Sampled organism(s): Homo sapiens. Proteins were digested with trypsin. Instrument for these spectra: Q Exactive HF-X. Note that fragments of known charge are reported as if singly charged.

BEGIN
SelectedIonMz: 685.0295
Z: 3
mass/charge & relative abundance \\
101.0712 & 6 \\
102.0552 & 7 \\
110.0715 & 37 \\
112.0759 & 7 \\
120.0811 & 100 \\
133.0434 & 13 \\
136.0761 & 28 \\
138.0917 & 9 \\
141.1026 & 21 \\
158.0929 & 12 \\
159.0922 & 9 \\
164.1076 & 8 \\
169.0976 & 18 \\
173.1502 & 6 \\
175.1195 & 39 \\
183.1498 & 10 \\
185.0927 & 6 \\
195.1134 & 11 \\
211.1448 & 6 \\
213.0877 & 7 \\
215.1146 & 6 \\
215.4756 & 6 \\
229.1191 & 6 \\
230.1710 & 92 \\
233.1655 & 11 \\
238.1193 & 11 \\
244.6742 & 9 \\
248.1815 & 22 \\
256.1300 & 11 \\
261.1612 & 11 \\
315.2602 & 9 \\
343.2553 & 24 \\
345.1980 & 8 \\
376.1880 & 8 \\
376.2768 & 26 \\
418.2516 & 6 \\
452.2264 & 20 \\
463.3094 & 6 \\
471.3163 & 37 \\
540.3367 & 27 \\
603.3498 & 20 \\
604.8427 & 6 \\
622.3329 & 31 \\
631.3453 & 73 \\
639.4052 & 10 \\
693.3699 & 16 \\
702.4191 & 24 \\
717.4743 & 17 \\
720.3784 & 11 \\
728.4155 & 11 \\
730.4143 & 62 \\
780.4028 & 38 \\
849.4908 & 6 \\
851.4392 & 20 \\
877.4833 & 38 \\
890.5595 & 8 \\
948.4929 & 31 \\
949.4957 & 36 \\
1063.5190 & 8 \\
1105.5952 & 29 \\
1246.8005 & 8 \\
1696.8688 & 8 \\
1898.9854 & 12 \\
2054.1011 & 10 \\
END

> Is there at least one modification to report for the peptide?
Yes. Modification list: a TMT 6/10/11-plex tag on the N-terminus and carbamidomethylation on C3.

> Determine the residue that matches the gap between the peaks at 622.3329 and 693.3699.
The peaks are 71.0370 apart, matching alanine (A) with residue mass 71.0371.

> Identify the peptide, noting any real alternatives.
* [+229.1629]-LQC[+57.0215]VFLDPASAGIGYGR (prob. 99%)

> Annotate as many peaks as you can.
imm(Q) at 101.07, imm(F) at 120.08, imm(C(cam)) at 133.04, imm(Y) at 136.08, int. PA-CO at 141.10, y1-NH3 at 158.09, int. PA at 169.10, y1 at 175.12, int. DP-CO at 185.09, int. DP at 213.09, y2-NH3 at 215.11, int. LD at 229.12, whole tag at 230.17, int. FL-CO at 233.17, int. PAS-H2O at 238.12, int. PAS at 256.13, int. FL at 261.16, a1 at 315.26, b1 at 343.26, int. FLD at 376.19, y4 at 452.23, b2 at 471.32, a3 at 603.35, y6 at 622.33, b3 at 631.35, y7 at 693.37, a4 at 702.42, b4 at 730.41, y8 at 780.40, a5 at 849.49, y9 at 851.44, b5 at 877.48, y10 at 948.49, y10 13C at 949.50, y11 at 1063.52, b7 at 1105.60

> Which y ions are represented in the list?
y1, y4, y6, y7, y8, y9, y10 and y11.

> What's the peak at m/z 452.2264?
The identity of the m/z 452.2264 peak is y4: the last 4 residues (GYGR), charge 1+.

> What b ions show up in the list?
b1, b2, b3, b4, b5 and b7.